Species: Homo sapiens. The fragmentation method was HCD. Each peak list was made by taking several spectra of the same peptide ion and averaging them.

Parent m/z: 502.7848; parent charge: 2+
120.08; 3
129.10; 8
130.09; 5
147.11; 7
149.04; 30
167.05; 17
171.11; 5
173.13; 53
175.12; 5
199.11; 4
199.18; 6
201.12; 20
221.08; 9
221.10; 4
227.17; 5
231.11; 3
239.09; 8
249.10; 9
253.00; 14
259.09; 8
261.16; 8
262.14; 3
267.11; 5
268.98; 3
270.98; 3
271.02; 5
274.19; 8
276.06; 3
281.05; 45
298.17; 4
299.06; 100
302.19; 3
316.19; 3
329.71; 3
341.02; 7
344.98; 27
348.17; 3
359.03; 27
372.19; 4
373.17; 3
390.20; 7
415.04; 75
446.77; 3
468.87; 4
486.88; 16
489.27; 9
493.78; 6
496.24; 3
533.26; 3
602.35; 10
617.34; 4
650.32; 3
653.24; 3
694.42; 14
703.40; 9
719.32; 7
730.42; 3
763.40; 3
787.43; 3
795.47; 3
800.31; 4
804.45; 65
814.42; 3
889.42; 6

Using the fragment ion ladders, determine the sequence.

Precursor: m/z 502.7848; charge: 2+; neutral mass: 1003.555 Da.

Here is the y series, read from the C-terminus and starting from water plus a proton (19.018):
y1 147.11: +128.09 = K
y2 261.16: +114.05 = N
y3 390.20: +129.04 = E
y4 489.27: +99.07 = V
y5 602.35: +113.08 = L/I
y6 703.40: +101.05 = T
y7 804.45: +101.05 = T
From the final y ion to the full peptide (MH+): 200.11 = tentatively L/I + S, or T + V, order unknown

That gives [gap 200.11]TTLVENK; these steps do not settle the rest. Each L may be isoleucine.

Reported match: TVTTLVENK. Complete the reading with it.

- TV: calculated 200.116, observed 200.11
Total: 1003.555 Da calculated, 1003.555 Da from the precursor.

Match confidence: confident
Interpreted peaks: 147.11 (y(1)) | 261.16 (y(2)) | 390.20 (y(3)) | 489.27 (y(4)) | 602.35 (y(5)) | 703.40 (y(6)) | 804.45 (y(7)) | 201.12 (b(2)) | 129.10 (y(1)-H2O) | 130.09 (y(1)-NH3) | 372.19 (y(3)-H2O) | 373.17 (y(3)-NH3) | 173.13 (a(2)) | 493.78 (p-H2O 2+) | 298.17 (int(TTL-H2O)) | 316.19 (int(TTL))